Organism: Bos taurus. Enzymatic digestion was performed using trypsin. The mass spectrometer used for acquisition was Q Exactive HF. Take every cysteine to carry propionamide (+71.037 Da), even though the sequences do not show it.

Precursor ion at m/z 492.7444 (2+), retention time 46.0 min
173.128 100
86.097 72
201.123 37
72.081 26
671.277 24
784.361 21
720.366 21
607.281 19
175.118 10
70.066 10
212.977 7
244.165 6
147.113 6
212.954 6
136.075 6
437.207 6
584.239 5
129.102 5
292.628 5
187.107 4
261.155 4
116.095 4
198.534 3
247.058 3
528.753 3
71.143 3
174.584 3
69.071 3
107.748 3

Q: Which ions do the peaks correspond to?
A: 86.097 -> immonium L/I, 173.128 -> a2, 175.118 -> y1, 201.123 -> b2, 292.628 -> y4^2, 437.207 -> y3, 584.239 -> y4, 607.281 -> y5-64, 671.277 -> y5, 720.366 -> y6-64, 784.361 -> y6

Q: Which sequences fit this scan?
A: SIISM[Oxidation]FDR, very strong, 99%

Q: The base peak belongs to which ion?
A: m/z 173.128 represents a2, namely the first 2 residues (SI), charge 1+, minus CO.

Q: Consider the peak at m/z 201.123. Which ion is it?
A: The signal at m/z 201.123 corresponds to b2, namely the first 2 residues (SI), charge 1+.

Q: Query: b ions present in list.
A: b2.

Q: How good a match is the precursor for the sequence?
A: Taking 492.7446 as the calculated m/z, the error equals -0.4 ppm.